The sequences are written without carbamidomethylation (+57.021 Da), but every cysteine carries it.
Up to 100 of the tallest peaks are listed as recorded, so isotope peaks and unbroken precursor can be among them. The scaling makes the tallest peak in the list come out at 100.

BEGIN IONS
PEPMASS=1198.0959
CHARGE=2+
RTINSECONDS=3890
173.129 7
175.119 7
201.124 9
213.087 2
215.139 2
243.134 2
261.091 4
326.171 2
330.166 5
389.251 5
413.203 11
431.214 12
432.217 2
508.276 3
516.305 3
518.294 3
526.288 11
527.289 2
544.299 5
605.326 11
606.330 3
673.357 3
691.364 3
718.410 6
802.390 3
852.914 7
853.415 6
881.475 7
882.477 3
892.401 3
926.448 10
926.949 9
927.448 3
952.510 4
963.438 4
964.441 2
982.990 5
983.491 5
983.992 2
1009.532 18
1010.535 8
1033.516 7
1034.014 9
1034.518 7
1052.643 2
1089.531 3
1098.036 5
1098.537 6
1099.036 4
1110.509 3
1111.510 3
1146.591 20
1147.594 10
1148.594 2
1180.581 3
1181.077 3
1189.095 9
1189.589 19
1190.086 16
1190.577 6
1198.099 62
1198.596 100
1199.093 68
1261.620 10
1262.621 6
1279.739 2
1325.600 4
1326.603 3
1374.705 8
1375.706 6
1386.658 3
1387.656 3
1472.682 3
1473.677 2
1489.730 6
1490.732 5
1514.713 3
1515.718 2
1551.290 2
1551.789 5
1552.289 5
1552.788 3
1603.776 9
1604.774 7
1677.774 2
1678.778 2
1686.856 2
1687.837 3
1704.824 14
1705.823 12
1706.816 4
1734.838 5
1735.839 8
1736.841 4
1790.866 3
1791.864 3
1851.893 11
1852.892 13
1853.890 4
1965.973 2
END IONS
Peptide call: SIETLFTNDLDHGAYISETLR
Assignment confidence: 0.99
PTMs: none
Elemental formula: C105H163N27O37
Calculated monoisotopic mass: 2394.1703 Da
Mass error: +2.9 ppm
Bonds covered: 18 of 20
Protein: DNA-directed RNA polymerase subunit beta (rpoB, Q7N9A4)
Position in protein: 332-352
Organism: Photorhabdus laumondii
Measured neutral mass: 2394.177 Da
Interpreted peaks:
  173.13 a2
  175.12 y1
  201.12 b2
  215.14 int. TL
  243.13 int. IE
  330.17 b3
  389.25 y3
  413.20 b4-H2O
  431.21 b4
  432.22 b4 isotope
  516.31 a5
  518.29 y4
  526.29 b5-H2O
  527.29 b5-H2O isotope
  544.30 b5
  605.33 y5
  606.33 y5 isotope
  673.36 b6-H2O
  691.36 b6
  718.41 y6
  802.39 y14++
  852.91 y15++
  853.42 y15++ isotope
  881.48 y7
  882.48 y7 isotope
  926.45 y16++
  926.95 y16++ isotope
  927.45 y16++ 2nd isotope
  952.51 y8
  982.99 y17++
  983.49 y17++ isotope
  983.99 y17++ 2nd isotope
  1009.53 y9
  1010.54 y9 isotope
  1033.52 y18++
  1034.01 y18++ isotope
  1034.52 y18++ 2nd isotope
  1089.53 y19-NH3++
  1098.04 y19++
  1098.54 y19++ isotope
  1099.04 y19++ 2nd isotope
  1146.59 y10
  1147.59 y10 isotope
  1148.59 y10 2nd isotope
  1189.10 precursor-H2O++
  1189.59 precursor-NH3++
  1190.09 precursor-NH3++ isotope
  1190.58 precursor-NH3++ 2nd isotope
  1198.10 precursor++
  1198.60 precursor++ isotope
  1199.09 precursor++ 2nd isotope
  1261.62 y11
  1262.62 y11 isotope
  1374.71 y12
  1375.71 y12 isotope
  1386.66 b12
  1387.66 b12 isotope
  1489.73 y13
  1490.73 y13 isotope
  1514.71 b14
  1515.72 b14 isotope
  1603.78 y14
  1604.77 y14 isotope
  1677.77 b15
  1678.78 b15 isotope
  1704.82 y15
  1705.82 y15 isotope
  1706.82 y15 2nd isotope
  1790.87 b16
  1791.86 b16 isotope
  1851.89 y16
  1852.89 y16 isotope
  1853.89 y16 2nd isotope

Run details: Sampled organism(s): Photorhabdus laumondii. Protein cleavage by trypsin. MS instrument: Q Exactive.